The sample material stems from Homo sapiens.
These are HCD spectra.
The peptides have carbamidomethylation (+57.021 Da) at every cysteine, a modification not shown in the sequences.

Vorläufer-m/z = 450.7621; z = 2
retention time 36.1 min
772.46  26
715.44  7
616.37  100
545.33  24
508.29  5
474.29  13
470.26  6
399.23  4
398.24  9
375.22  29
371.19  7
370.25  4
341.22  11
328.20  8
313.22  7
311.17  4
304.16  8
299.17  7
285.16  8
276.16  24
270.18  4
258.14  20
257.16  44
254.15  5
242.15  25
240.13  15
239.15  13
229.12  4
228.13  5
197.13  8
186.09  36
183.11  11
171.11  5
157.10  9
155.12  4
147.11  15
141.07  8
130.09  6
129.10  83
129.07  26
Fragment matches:
| m/z | ion |
|---|---|
| 147.11 | y1 +K |
| 276.16 | y2 +E |
| 375.22 | y3 +V |
| 474.29 | y4 +V |
| 545.33 | y5 +A |
| 616.37 | y6 +A |
| 715.44 | y7 +V |
| 772.46 | y8 +G |
| 129.07 | b2 +GA |
| 186.09 | b3 +G |
| 285.16 | b4 +V |
| 129.10 | y1-H2O |
| 130.09 | y1-NH3 |
| 258.14 | y2-H2O |
| 508.29 | b7-H2O |
| 257.16 | a4 |
| 157.10 | GV internal |
| 171.11 | VA internal |
| 228.13 | AGV internal |
| 229.12 | VE internal |
| 242.15 | VAA internal |
| 270.18 | AVV internal |
| 299.17 | AGVA internal |
| 341.22 | VAAV internal |
Proposed sequence: GAGVAAVVEK, very strong
Elemental formula: C39H69N11O13 | Precursor mass error: +2.2 ppm | Matched intensity: 82% | Protein: Hexokinase-3 (HK3, P52790) | Position in protein: 841-850 | Observed mass: 899.510 Da | Residues the ladder does not order: G1-A2